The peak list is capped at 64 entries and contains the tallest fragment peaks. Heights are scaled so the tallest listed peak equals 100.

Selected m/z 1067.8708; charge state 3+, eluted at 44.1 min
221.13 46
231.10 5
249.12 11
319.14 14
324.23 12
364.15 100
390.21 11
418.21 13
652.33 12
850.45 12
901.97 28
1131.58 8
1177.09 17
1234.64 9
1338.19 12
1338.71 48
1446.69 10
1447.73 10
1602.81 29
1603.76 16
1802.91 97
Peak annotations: 652.33 (y5) | 1802.91 (y16) | 901.97 (y16^2) | 1338.19 (y24^2) | 249.12 (b2) | 364.15 (b3) | 850.45 (b7) | 221.13 (a2) | 324.23 (int PIL)
Candidate peptides:
  TFDYPILSADLYPFAAHNMAIVVNDYLK: 0.60

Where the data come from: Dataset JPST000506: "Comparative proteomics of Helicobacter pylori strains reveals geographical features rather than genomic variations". Conditions of this sample: organism: Helicobacter pylori. The sample was digested using trypsin.